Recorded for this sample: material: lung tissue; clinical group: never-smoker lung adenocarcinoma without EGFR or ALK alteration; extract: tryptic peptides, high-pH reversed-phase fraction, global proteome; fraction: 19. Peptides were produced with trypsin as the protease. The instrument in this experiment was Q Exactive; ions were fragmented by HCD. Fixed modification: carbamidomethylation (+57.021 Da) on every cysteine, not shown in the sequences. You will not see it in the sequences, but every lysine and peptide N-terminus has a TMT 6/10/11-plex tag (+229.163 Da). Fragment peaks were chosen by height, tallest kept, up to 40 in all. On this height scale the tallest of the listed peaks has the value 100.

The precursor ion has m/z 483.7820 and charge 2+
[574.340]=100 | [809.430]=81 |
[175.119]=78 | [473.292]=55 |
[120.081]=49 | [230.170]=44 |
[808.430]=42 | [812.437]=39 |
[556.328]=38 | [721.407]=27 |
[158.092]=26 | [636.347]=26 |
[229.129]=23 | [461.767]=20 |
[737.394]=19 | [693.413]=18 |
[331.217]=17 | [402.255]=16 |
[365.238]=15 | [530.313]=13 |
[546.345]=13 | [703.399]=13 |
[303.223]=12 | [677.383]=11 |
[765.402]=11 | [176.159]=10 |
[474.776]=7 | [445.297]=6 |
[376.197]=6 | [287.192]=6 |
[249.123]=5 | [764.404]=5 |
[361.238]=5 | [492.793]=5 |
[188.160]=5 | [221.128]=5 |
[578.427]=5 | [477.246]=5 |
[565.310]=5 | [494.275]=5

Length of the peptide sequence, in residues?
A total of 7 residues.

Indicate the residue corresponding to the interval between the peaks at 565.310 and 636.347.
Gap 71.037: alanine (A), residue mass 71.037.

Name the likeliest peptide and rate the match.
TAATFAR
Confidence: confident

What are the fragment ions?
120.081 is Imm-F; 158.092 is y1-NH3; 175.119 is y1; 221.128 is internal-TF-CO; 229.129 is y2-NH3; 230.170 is whole tag; 249.123 is internal-TF; 303.223 is a1; 331.217 is b1; 376.197 is y3-NH3; 402.255 is b2; 445.297 is a3; 473.292 is b3; 474.776 is p-H2O²⁺; 477.246 is y4-NH3; 494.275 is y4; 546.345 is a4; 556.328 is b4-H2O; 565.310 is y5; 574.340 is b4; 636.347 is y6; 693.413 is a5; 703.399 is b5-H2O; 721.407 is b5